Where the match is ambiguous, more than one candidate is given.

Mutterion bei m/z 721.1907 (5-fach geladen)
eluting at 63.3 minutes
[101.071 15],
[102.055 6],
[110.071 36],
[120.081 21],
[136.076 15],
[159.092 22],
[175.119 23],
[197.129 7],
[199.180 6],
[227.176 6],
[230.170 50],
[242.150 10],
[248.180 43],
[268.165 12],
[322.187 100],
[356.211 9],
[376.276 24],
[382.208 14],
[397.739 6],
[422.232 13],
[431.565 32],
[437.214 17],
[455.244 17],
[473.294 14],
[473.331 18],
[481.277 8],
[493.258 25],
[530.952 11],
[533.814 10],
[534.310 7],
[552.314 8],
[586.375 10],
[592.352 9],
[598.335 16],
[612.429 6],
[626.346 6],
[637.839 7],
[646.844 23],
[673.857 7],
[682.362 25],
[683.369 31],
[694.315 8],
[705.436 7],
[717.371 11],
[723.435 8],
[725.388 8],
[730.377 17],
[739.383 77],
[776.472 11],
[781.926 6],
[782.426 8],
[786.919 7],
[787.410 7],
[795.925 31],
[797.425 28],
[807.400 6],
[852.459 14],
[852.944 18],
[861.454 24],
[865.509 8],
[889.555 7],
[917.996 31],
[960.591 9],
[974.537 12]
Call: DK(+229.16)IHAATM(+15.99)ENANILLQIDNSK(+229.16)LAADDFR
Reliability: very high
Modified residues: a TMT 6/10/11-plex tag on K2, oxidation on M8 and a TMT 6/10/11-plex tag on K21; Chemical formula: C150[13C]8H259N41[15N]2O50S; Precursor mass error: +5.4 ppm; Share of listed intensity explained: 43%; Cleavages seen: 16 of 27; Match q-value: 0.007; From protein: Si:ch211-156l18.7 (KRT19, A0A669C559); Protein's organism: Oreochromis niloticus; Measured neutral mass: 3600.917 Da; Order not shown by the fragments: D1-K2, T7-I13, I17-D18, S20-K21, A23-D25
Assigned peaks:
[101.071 15] = Q immonium,
[102.055 6] = E immonium,
[110.071 36] = H immonium,
[120.081 21] = F immonium,
[136.076 15] = none,
[159.092 22] = none,
[175.119 23] = y1,
[197.129 7] = none,
[199.180 6] = none,
[227.176 6] = none,
[230.170 50] = cleaved tag,
[242.150 10] = none,
[248.180 43] = none,
[268.165 12] = none,
[322.187 100] = y2,
[356.211 9] = none,
[376.276 24] = none,
[382.208 14] = none,
[397.739 6] = b5²⁺,
[422.232 13] = none,
[431.565 32] = none,
[437.214 17] = y3,
[455.244 17] = none,
[473.294 14] = b2,
[473.331 18] = none,
[481.277 8] = none,
[493.258 25] = none,
[530.952 11] = none,
[533.814 10] = none,
[534.310 7] = none,
[552.314 8] = none,
[586.375 10] = b3,
[592.352 9] = none,
[598.335 16] = none,
[612.429 6] = none,
[626.346 6] = y9²⁺,
[637.839 7] = none,
[646.844 23] = none,
[673.857 7] = none,
[682.362 25] = none,
[683.369 31] = y10²⁺,
[694.315 8] = y6,
[705.436 7] = none,
[717.371 11] = none,
[723.435 8] = b4,
[725.388 8] = none,
[730.377 17] = none,
[739.383 77] = none,
[776.472 11] = none,
[781.926 6] = none,
[782.426 8] = none,
[786.919 7] = none,
[787.410 7] = none,
[795.925 31] = none,
[797.425 28] = y12²⁺,
[807.400 6] = y7,
[852.459 14] = none,
[852.944 18] = y13-NH3²⁺,
[861.454 24] = y13²⁺,
[865.509 8] = b6,
[889.555 7] = none,
[917.996 31] = y14²⁺,
[960.591 9] = none,
[974.537 12] = y15²⁺

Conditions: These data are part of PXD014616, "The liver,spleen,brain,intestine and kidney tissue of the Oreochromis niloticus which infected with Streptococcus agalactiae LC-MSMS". The material is from Oreochromis niloticus niloticus. Recorded for this sample: fraction: 10. The proteins underwent trypsin digestion. Instrument and fragmentation method: Q Exactive, HCD.